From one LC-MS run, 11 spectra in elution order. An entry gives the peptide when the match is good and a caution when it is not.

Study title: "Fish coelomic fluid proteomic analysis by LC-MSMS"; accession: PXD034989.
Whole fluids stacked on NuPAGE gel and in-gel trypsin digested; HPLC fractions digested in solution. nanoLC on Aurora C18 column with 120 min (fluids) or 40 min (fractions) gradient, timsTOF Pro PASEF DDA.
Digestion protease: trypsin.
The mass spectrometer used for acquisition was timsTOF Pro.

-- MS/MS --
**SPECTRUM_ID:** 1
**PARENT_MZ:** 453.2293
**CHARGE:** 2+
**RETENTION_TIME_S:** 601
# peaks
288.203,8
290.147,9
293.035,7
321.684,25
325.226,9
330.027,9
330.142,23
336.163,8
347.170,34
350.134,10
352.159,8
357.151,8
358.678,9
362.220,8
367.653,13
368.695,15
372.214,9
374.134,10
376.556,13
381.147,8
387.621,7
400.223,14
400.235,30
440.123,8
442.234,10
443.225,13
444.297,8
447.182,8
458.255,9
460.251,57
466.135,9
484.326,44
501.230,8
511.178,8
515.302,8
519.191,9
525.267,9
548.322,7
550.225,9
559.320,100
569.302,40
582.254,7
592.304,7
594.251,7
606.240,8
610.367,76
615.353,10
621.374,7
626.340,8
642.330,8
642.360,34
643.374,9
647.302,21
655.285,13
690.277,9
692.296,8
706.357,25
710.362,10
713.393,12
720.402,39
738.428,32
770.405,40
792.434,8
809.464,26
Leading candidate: AGAM[+15.9949]VIGDR
Confidence: fairly high
Precursor mass error: +0.4 ppm
Share of listed intensity explained: 29%
Labelled peaks:
- y2, 290.147
- y3, 347.170
- y4, 460.251
- y5, 559.320
- y6, 706.357
- y3-NH3, 330.142
- y4-H2O, 442.234
- y4-NH3, 443.225
- y6-CH4SO, 642.360
- y7-CH4SO, 713.393

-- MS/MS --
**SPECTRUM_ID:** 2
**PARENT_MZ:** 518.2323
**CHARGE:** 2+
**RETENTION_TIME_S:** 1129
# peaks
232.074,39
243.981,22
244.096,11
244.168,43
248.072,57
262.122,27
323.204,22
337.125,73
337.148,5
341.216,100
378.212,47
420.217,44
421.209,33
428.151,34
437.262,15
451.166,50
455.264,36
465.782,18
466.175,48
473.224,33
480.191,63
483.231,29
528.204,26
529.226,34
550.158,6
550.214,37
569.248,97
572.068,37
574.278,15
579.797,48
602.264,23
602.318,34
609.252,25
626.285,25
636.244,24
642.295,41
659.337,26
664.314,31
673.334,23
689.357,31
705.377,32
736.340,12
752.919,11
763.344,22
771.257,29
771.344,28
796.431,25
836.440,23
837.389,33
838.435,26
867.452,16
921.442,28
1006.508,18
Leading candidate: SC[+57.0215]EGFNPPK
Confidence: medium
Labelled peaks:
- y2, 244.168
- y3, 341.216
- y4, 455.264
- b2, 248.072

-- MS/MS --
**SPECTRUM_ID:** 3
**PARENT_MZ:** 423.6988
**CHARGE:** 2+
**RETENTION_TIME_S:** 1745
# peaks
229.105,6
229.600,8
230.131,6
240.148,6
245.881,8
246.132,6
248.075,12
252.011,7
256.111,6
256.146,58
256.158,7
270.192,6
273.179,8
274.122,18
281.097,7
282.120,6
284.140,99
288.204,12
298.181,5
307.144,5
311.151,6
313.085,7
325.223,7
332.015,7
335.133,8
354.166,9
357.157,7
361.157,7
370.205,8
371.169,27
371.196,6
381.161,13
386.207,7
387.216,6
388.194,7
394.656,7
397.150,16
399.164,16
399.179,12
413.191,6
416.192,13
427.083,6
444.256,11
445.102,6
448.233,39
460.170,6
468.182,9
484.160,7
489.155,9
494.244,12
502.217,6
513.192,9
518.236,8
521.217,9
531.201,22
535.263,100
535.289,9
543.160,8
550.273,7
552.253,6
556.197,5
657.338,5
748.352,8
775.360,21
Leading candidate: unidentified

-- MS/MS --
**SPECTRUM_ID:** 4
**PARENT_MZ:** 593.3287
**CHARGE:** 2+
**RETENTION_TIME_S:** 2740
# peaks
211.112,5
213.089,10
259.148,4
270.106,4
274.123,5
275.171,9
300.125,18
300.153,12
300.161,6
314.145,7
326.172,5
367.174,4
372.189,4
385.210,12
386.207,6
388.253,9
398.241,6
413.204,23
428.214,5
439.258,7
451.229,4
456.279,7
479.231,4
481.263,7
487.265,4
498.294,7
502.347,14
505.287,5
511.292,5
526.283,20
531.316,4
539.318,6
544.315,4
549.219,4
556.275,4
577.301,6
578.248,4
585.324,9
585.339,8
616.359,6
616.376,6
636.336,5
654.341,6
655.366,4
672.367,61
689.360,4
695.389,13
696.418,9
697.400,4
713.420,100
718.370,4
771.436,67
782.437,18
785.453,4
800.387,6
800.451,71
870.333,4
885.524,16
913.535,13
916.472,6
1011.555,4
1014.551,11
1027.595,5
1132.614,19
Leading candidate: GTNLSPDLLQK
Confidence: fairly high
Precursor mass error: +2.3 ppm
Share of listed intensity explained: 37%
Labelled peaks:
- y2, 275.171
- y3, 388.253
- y5, 616.359
- y6, 713.420
- y7, 800.451
- y8, 913.535
- y9, 1027.595
- b4, 386.207
- y7-H2O, 782.437
- y9-H2O²⁺, 505.287
- PDL internal, 326.172
- LSPD internal, 413.204
- PDLL internal, 439.258
Likely interfering peptide: ADILVSVQGGPK, 2+, precursor 592.34. Ions: b3 300.153, y6 585.339, y7 672.367, y8 771.436

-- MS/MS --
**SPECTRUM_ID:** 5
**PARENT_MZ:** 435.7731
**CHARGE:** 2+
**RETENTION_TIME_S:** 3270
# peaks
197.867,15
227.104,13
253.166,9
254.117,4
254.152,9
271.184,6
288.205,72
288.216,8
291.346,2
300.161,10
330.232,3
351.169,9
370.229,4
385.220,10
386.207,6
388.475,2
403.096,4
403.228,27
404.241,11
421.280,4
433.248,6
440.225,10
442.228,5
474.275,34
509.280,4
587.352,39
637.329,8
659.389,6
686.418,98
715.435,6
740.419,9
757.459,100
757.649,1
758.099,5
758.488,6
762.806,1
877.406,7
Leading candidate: LAVLADLR
Confidence: high
Precursor mass error: -2.1 ppm
Share of listed intensity explained: 69%
Labelled peaks:
- y2, 288.205
- y3, 403.228
- y4, 474.275
- y5, 587.352
- y6, 686.418
- y7, 757.459
- y3-H2O, 385.220
- y3-NH3, 386.207
- y7-NH3, 740.419
- y7-H2O²⁺, 370.229

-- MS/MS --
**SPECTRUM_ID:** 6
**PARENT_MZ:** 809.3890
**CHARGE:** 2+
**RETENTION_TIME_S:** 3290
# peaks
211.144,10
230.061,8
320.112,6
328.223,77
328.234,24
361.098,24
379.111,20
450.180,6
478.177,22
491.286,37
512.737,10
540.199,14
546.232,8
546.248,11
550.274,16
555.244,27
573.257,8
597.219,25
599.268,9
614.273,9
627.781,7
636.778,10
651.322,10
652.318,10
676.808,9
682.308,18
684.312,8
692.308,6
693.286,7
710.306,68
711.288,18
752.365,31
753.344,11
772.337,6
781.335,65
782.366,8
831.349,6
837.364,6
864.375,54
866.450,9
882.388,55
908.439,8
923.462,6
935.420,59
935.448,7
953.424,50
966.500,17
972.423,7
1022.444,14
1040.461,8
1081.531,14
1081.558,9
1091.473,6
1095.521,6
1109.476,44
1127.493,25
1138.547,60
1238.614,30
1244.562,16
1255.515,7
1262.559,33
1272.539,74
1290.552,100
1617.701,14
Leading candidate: HNQC[+57.0215]GIATASSYPLV
Confidence: high
Precursor mass error: +1.1 ppm
Share of listed intensity explained: 65%
Labelled peaks:
- y3, 328.223
- y4, 491.286
- y12, 1238.614
- b4, 540.199
- b5, 597.219
- b6, 710.306
- b7, 781.335
- b8, 882.388
- b9, 953.424
- b10, 1040.461
- b11, 1127.493
- b12, 1290.552
- b6-NH3, 693.286
- b8-H2O, 864.375
- b9-H2O, 935.420
- b10-H2O, 1022.444
- b11-H2O, 1109.476
- b11-H2O²⁺, 555.244
- b12-H2O, 1272.539
- b12-H2O²⁺, 636.778
- a6, 682.308
- a7, 753.344
- a12, 1262.559
- PL internal, 211.144
Likely interfering peptide: C[+57.0215]SMVGDTLTTFNNR, 2+, precursor 808.36. Ions: b3 379.111, b4 478.177, y4 550.274, y5 651.322, y6 752.365, y8 966.500, y9 1081.531, y10 1138.547

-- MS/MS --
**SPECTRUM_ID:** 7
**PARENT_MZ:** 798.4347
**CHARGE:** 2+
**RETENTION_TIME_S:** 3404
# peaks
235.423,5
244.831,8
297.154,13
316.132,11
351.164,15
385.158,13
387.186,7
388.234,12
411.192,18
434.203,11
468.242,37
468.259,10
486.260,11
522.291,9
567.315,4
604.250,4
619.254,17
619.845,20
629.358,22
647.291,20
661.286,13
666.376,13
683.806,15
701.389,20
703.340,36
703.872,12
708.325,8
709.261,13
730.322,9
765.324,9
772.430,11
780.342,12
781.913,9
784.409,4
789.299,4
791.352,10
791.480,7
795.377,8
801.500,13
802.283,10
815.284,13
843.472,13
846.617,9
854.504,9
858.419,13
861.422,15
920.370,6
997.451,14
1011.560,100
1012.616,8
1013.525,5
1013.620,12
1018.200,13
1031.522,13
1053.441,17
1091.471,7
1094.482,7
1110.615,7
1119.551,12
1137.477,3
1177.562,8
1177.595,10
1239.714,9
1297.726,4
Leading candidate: EAVSVVPAAATLPAGSR
Confidence: medium
Labelled peaks:
- y7, 701.389
- y8, 772.430
- y9, 843.472
- y11, 1011.560
- y12, 1110.615
- b4, 387.186
- b5, 486.260
- b5-H2O, 468.242
- b6-H2O, 567.315

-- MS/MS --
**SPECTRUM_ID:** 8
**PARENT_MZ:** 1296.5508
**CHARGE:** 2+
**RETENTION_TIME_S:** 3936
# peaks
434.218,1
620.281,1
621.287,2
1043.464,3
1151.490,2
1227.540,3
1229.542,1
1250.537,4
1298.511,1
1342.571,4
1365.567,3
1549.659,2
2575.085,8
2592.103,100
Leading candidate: SDVFTAC[+57.0215]QNQVDPSPYYDAC[+57.0215]VR
Confidence: fairly high
Precursor mass error: -7.2 ppm
Share of listed intensity explained: 92%
Labelled peaks:
- y3, 434.218
- y5, 620.281
- y8, 1043.464
- y10, 1227.540
- y11, 1342.571
- b6, 621.287
- b10, 1151.490
- b11, 1250.537
- b12, 1365.567
- b14, 1549.659
- precursor, 2592.103

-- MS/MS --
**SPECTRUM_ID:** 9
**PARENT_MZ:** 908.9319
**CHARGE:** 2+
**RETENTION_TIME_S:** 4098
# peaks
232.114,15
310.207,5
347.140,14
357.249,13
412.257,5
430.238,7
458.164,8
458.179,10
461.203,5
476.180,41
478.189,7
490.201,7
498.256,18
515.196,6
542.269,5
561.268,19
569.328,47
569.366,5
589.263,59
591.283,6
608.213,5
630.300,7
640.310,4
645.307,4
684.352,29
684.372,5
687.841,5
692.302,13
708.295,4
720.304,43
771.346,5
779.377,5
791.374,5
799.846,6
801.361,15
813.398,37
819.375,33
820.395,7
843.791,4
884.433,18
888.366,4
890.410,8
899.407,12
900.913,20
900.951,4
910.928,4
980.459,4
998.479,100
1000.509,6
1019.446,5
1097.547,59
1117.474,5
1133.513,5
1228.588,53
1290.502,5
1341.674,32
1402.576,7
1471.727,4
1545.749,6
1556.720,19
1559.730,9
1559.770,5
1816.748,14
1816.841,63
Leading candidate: C[+57.0215]VSELMVNAEDPDPLK
Confidence: high
Precursor mass error: +6.0 ppm
Share of listed intensity explained: 72%
Labelled peaks:
- y3, 357.249
- y5, 569.328
- y6, 684.352
- y7, 813.398
- y8, 884.433
- y9, 998.479
- y10, 1097.547
- y11, 1228.588
- y12, 1341.674
- y14²⁺, 779.377
- b3, 347.140
- b4, 476.180
- b5, 589.263
- b6, 720.304
- b7, 819.375
- y9-H2O, 980.459
- y15-NH3²⁺, 820.395
- b4-H2O, 458.164
- b7-H2O, 801.361
- a2, 232.114
- a5, 561.268
- a7, 791.374
- precursor, 1816.841
- SELM internal, 461.203

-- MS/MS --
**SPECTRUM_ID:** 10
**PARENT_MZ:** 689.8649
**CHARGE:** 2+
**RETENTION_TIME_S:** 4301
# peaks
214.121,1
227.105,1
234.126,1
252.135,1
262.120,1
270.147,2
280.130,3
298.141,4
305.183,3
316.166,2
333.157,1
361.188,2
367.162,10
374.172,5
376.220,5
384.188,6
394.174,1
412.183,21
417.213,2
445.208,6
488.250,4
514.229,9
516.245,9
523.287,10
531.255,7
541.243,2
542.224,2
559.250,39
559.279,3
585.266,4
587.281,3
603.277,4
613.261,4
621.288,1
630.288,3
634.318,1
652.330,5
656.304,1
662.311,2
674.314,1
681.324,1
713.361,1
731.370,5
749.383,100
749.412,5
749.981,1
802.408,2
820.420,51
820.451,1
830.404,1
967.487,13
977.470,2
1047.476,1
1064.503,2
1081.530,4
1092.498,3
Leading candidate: no peptide assigned

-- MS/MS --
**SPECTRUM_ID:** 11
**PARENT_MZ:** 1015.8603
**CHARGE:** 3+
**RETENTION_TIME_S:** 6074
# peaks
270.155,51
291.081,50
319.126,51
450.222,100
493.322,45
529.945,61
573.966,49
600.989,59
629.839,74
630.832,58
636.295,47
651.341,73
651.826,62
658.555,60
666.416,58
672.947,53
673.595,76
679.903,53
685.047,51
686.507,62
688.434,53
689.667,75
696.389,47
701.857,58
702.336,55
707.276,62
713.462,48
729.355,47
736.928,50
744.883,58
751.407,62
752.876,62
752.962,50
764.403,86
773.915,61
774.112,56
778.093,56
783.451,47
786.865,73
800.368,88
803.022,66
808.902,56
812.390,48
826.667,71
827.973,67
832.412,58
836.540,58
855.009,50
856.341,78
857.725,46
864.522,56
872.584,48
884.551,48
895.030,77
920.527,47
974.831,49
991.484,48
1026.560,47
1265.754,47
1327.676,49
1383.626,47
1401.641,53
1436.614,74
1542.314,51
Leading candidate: ILQLTETTNPFSVTVFNDLLYWSDTK
Confidence: low
Labelled peaks:
- y4, 450.222
- y5, 636.295
- y11, 1401.641
- b12-H2O, 1327.676